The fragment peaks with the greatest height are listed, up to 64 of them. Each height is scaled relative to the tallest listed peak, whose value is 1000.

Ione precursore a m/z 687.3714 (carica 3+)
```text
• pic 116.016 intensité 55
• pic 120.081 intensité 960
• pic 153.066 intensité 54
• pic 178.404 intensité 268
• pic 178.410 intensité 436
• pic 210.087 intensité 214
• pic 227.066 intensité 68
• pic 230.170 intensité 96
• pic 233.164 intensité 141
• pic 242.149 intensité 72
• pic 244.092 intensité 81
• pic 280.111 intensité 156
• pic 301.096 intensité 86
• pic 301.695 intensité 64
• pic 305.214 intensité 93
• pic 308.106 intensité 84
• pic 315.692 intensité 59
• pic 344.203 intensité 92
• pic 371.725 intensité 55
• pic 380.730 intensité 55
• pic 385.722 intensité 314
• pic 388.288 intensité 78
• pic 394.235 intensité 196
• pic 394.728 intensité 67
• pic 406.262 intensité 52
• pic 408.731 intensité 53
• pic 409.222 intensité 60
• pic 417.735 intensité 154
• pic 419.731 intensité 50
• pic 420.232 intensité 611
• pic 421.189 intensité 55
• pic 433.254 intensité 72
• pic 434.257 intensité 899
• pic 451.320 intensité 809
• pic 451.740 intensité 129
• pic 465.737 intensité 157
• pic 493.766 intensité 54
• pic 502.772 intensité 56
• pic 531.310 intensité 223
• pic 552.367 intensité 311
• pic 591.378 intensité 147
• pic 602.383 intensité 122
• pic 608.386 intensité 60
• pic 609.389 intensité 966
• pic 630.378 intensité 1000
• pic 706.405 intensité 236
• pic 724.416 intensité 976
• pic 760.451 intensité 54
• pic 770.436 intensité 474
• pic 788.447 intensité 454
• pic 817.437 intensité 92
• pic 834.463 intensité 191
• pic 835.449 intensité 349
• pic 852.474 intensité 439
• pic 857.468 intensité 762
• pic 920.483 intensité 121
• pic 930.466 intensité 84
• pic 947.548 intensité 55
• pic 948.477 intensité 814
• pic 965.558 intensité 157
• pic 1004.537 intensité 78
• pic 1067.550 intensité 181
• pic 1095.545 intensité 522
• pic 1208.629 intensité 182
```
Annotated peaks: F immonium (120.081); LQ internal (242.149); QD internal (244.092); C[Carbamidomethyl]F-CO internal (280.111); cleaved tag (305.214); C[Carbamidomethyl]F internal (308.106); a(1) (406.262); y(5)-H2O 2+ (417.735); C[Carbamidomethyl]FL internal (421.189); b(1) (434.257); y(1) (451.320); b(2) (531.310); y(2) (552.367); y(3)-H2O (591.378); a(3) (602.383); y(3) (609.389); b(3) (630.378); y(4)-H2O (706.405); y(4) (724.416); a(5) (760.451); b(5)-H2O (770.436); b(5) (788.447); y(5)-H2O (834.463); y(5)-NH3 (835.449); y(5) (852.474); a(6) (920.483); b(6)-H2O (930.466); y(6)-H2O (947.548); b(6) (948.477); y(6) (965.558); a(7) (1067.550); b(7) (1095.545); b(8) (1208.629)
First choice: [TMTpro]-EPVGTC[Carbamidomethyl]FLQDGTK[TMTpro]
Assignment confidence: 0.99
Other candidates: -
Mods: a TMTpro tag on the N-terminus, carbamidomethylation on C6 and a TMTpro tag on K13
Precursor error: +0.9 ppm
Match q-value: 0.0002
Organism: Homo sapiens
Order taken from the database: G4-T5

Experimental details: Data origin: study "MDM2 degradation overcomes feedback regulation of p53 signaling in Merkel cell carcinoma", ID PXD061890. Biological source: Homo sapiens. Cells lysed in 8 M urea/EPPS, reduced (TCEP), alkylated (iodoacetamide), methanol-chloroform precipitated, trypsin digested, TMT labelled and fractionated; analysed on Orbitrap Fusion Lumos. The proteins underwent trypsin digestion. Data were collected with HCD fragmentation on Orbitrap Fusion Lumos.